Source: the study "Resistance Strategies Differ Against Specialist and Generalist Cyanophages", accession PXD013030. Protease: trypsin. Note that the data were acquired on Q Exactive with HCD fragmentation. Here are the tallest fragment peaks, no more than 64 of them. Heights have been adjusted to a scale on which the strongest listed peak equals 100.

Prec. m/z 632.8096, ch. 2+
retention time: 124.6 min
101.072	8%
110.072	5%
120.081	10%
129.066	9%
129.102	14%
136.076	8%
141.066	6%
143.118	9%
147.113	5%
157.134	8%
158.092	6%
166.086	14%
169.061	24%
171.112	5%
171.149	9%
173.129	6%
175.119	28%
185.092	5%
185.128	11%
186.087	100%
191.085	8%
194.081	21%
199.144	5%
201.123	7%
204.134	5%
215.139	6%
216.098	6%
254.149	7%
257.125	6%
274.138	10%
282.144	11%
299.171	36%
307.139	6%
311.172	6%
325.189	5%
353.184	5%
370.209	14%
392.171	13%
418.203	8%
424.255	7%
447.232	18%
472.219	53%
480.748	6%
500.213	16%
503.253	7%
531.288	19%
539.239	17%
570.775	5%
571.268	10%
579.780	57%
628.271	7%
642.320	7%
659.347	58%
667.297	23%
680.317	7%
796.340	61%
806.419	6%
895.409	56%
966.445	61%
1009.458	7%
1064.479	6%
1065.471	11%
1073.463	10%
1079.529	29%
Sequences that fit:
1) [Carbamidomethyl]-GALAVEQFGC[Carbamidomethyl]R (prob. 65%)
Observed mass: 1263.605 Da
Marked peaks:
m/z 101.072: Imm-Q
m/z 120.081: Imm-F
m/z 143.118: int(AV-CO)
m/z 157.134: int(AL-CO)
m/z 158.092: a2+
m/z 171.112: int(AV)
m/z 175.119: y1+
m/z 185.128: int(AL)
m/z 186.087: b2+
m/z 299.171: b3+
m/z 370.209: b4+
m/z 392.171: y3+
m/z 539.239: y4+
m/z 667.297: y5+
m/z 796.340: y6+
m/z 895.409: y7+
m/z 966.445: y8+
m/z 1073.463: b10-NH3+
m/z 1079.529: y9+